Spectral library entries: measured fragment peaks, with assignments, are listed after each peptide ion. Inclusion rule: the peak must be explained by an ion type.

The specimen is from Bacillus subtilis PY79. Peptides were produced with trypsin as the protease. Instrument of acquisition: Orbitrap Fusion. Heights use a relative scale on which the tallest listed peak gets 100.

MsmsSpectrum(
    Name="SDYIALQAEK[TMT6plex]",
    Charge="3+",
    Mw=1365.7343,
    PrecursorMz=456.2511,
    mz=[101.071, 102.055, 136.076, 157.134, 175.072, 185.129, 203.067, 230.171, 242.150, 249.160, 251.103, 277.155, 279.098, 348.120, 348.193, 366.131, 376.277, 392.183, 451.220, 479.216, 487.310, 505.320, 522.258, 532.242, 550.253, 558.347, 576.357, 686.402, 687.391, 704.417, 817.500],
    int=[13, 7, 78, 11, 7, 10, 9, 48, 4, 22, 7, 15, 6, 4, 9, 45, 100, 4, 6, 12, 31, 58, 8, 5, 13, 4, 77, 15, 28, 11, 4],
    label=["imm. Q", "imm. E", "imm. Y", "internal-IA-CO", "a2", "internal-IA", "b2", "whole tag", "internal-LQ", "internal-YI-CO", "internal-DY-CO", "internal-YI", "internal-DY", "b3-H2O", "internal-YIA", "b3", "y1", "internal-DYI", "a4", "b4", "y2-H2O", "y2", "a5", "b5-H2O", "b5", "y3-H2O", "y3", "y4-H2O", "y4-NH3", "y4", "y5"]
)
P(correct): 0.99

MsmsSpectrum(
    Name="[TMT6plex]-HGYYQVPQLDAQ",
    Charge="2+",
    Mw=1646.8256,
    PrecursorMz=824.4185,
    mz=[101.071, 110.072, 136.076, 147.077, 201.087, 218.114, 230.171, 339.204, 339.235, 367.230, 424.252, 454.231, 525.269, 559.321, 587.316, 671.338, 722.384, 750.379, 850.441, 878.437, 949.510, 977.506, 1202.613],
    int=[9, 4, 11, 15, 3, 8, 47, 10, 4, 19, 15, 21, 3, 19, 39, 4, 20, 42, 22, 100, 16, 21, 3],
    label=["imm. Q", "imm. H", "imm. Y", "y1", "y2-NH3", "y2", "whole tag", "internal-PQL", "a1", "b1", "b2", "internal-PQLD", "internal-PQLDA", "a3", "b3", "y6", "a4", "b4", "a5", "b5", "a6", "b6", "b8"]
)
P(correct): 0.99

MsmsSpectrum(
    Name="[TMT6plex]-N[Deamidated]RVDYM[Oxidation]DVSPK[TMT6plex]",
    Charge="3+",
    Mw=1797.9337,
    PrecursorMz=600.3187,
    mz=[136.076, 230.171, 345.198, 376.276, 473.329, 484.272, 501.300, 560.361, 572.372, 583.340, 659.430, 687.399, 698.368, 715.395, 774.457, 850.463, 857.493, 861.431, 878.457, 1020.557, 1076.521, 1140.521, 1175.586, 1262.622, 1390.755],
    int=[11, 26, 22, 25, 70, 5, 12, 25, 11, 4, 20, 8, 24, 100, 8, 63, 5, 10, 8, 14, 95, 15, 7, 16, 13],
    label=["imm. Y", "whole tag", "b1", "y1", "y2", "b2-NH3", "b2", "y3", "a3", "b3-NH3", "y4", "a4", "b4-NH3", "b4", "y5", "a5", "y6-CH4SO", "b5-NH3", "b5", "y7-CH4SO", "b7-CH4SO", "b7", "b8-CH4SO", "b9-CH4SO", "y10-CH4SO"]
)
P(correct): 0.99